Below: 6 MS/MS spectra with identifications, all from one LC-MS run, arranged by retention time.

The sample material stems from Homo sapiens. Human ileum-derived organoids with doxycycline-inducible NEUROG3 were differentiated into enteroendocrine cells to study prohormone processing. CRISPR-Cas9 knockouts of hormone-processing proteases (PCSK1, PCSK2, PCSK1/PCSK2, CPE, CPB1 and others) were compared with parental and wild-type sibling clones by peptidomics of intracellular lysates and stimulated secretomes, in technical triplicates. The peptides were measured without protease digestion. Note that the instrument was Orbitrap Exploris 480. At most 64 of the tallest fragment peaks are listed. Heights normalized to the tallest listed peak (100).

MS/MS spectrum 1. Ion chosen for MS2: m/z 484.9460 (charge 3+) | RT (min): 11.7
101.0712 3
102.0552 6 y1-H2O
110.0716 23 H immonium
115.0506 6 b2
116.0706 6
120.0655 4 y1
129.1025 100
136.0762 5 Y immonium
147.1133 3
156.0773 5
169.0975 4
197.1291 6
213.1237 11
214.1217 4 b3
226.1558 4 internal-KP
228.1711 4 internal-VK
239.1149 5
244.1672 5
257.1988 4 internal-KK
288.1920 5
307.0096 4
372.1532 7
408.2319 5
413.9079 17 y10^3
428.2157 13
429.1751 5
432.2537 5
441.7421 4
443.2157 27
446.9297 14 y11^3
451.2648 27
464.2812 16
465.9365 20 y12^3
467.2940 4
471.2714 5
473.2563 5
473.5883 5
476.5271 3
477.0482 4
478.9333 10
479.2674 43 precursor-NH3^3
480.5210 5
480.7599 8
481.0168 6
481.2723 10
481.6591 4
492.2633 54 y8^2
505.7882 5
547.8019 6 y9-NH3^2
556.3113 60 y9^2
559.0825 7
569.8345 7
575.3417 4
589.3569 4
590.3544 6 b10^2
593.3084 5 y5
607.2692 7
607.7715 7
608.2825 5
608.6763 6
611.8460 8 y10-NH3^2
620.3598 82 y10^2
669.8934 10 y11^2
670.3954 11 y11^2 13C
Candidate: GGVKKPHRYRPGT
Match confidence: 0.99
Next best: -
Bond coverage: 8 of 12

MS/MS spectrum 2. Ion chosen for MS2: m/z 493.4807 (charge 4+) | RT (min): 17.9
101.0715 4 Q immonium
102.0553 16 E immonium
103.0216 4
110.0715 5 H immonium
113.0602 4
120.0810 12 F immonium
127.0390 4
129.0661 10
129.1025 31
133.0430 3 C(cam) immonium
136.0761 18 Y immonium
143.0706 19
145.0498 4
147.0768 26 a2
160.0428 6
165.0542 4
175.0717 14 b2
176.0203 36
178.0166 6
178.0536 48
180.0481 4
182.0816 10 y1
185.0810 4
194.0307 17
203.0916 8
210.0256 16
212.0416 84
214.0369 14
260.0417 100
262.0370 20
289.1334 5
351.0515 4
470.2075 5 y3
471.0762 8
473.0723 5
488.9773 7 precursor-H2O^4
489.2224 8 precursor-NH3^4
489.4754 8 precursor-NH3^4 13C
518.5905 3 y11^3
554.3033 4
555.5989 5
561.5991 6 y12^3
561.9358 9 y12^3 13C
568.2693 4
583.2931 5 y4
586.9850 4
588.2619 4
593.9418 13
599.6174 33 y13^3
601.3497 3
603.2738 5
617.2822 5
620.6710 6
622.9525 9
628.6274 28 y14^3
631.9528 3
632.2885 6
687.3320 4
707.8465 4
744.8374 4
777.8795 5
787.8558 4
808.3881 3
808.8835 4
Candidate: SSNEC[Carbamidomethyl]NKRQHFLC[Carbamidomethyl]KY
Match confidence: 0.99
Next best: -
Bond coverage: 7 of 14

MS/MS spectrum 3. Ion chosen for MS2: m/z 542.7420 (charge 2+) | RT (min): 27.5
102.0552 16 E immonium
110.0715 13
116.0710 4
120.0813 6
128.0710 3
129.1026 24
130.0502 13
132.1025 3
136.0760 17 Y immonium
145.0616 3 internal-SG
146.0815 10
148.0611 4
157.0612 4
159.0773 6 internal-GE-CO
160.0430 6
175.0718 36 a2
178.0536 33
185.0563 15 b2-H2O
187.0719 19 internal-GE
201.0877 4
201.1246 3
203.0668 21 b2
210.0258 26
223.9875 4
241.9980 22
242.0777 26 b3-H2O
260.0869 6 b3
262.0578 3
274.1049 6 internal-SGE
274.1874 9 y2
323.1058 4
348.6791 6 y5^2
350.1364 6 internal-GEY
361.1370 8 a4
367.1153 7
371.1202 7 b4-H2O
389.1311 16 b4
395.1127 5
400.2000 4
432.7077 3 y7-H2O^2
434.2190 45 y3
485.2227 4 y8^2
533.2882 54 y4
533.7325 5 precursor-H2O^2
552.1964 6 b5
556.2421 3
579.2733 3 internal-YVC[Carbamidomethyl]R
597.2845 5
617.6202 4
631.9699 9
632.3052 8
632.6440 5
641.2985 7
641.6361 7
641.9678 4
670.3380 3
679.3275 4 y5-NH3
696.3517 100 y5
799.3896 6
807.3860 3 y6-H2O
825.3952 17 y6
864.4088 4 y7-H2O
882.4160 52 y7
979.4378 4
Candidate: DSGEYVC[Carbamidomethyl]RV
Match confidence: 0.99
Next best: -
Bond coverage: 7 of 8

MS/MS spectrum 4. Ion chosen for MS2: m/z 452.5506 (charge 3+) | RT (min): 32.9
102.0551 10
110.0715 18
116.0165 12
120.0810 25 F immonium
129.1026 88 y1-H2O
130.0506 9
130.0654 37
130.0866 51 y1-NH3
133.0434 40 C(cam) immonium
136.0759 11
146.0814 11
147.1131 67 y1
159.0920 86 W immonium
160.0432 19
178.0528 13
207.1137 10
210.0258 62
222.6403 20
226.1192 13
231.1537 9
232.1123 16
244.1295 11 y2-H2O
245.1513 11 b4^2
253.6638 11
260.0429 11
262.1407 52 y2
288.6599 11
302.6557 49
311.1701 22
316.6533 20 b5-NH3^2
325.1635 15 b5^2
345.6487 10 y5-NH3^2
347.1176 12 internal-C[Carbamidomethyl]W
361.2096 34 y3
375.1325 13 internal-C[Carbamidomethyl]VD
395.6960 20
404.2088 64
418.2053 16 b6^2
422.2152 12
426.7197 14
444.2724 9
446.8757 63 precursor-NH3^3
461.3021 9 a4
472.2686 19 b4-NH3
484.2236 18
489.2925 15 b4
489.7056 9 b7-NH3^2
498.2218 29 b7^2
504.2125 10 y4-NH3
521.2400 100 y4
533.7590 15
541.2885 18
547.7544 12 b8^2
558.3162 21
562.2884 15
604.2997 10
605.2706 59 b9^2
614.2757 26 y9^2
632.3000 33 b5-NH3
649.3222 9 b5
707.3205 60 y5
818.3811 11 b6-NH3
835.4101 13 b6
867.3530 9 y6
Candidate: KRGFC[Carbamidomethyl]WC[Carbamidomethyl]VDK
Match confidence: 0.99
Next best: -
Bond coverage: 7 of 9

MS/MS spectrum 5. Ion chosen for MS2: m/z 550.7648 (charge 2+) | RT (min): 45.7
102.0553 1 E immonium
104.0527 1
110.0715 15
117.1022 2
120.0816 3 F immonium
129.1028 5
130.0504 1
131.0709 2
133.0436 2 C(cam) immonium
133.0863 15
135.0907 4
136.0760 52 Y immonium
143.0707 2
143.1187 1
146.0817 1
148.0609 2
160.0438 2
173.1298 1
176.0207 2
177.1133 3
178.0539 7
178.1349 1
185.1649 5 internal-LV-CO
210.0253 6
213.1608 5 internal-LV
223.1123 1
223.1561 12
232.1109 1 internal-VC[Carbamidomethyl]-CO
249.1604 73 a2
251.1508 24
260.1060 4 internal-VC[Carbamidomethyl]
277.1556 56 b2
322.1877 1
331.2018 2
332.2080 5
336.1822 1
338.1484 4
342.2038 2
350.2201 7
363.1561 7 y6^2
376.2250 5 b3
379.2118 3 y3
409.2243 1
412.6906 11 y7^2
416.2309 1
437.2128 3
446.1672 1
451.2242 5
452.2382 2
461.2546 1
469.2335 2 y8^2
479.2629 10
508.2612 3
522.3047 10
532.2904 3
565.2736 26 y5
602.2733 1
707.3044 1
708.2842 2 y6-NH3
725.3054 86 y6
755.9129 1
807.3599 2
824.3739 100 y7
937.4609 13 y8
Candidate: YLVC[Carbamidomethyl]GERGF
Match confidence: 0.99
Next best: -
Bond coverage: 5 of 8

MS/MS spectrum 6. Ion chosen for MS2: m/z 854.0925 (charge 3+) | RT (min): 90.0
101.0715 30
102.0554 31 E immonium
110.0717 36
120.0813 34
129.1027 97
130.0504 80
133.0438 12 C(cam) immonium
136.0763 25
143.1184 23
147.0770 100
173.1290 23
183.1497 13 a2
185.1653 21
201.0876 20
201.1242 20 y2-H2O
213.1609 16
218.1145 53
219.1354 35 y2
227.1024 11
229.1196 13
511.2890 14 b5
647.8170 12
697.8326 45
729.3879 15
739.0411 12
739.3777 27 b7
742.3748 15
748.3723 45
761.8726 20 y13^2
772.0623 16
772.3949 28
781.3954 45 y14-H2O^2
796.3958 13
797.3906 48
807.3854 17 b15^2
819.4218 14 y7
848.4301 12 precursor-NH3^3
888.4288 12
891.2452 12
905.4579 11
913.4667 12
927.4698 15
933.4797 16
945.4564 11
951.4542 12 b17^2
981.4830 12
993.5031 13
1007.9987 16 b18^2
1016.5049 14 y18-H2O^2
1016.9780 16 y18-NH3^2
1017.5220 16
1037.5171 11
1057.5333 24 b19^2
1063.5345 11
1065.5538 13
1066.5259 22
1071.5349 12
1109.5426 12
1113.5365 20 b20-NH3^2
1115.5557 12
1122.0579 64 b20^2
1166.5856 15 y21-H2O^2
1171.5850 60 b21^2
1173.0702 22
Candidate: LPVNSPMNKGDTEVMKC[Carbamidomethyl]IVEVIS
Match confidence: 0.90
Next best: -
Bond coverage: 10 of 22